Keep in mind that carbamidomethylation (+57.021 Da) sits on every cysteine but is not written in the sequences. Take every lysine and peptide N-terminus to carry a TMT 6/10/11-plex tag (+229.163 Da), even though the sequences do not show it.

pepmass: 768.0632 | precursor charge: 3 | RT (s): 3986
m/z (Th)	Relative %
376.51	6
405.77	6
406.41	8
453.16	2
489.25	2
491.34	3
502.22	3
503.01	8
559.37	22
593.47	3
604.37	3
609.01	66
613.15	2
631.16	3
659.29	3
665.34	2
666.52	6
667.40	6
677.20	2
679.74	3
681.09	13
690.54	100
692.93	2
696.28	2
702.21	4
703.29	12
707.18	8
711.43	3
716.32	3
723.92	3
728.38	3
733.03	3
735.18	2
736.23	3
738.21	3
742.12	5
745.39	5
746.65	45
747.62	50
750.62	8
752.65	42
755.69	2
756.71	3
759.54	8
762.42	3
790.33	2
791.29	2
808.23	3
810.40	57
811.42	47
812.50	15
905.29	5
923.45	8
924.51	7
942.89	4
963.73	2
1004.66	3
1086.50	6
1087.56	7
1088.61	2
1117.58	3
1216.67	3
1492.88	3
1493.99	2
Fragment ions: y7 = 810.40, y8 +I = 923.45, y9 +Y = 1086.50, y10 2+ +V = 593.47, y13 2+ +PVL = 747.62, b4 = 808.23, b5 +P = 905.29, b7 +VL = 1117.58, b7 2+ = 559.37, b8 +V = 1216.67, b8 2+ = 609.01, b9 2+ +Y = 690.54, b10 2+ +I = 746.65, y6-NH3 = 696.28, b4-H2O = 790.33, b9-H2O 2+ = 681.09
Likeliest peptide: ECCQ(+0.98)PVLVYIPPQAELR (0.99)
Theoretical neutral mass: 2301.1700 Da | Precursor error: -1.0 ppm | Explained intensity: 57% | Bond coverage: 6 of 16 | Species: Homo sapiens | Residues whose order the peaks leave open: E1-Q4, V6-L7, P11-R17

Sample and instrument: Source species: Homo sapiens. Sample conditions: material: cells (streptavidin-enriched proximity-labeled proteins); genotype: doxycycline-inducible AT1R-APEX overexpression; extract: biotin-streptavidin enrichment; method: TMT multiplexed labeling, Orbitrap. Protease for the digest: trypsin. Method used for fragmentation: CID. Fragments were measured at unit resolution, so match them within 0.5 m/z.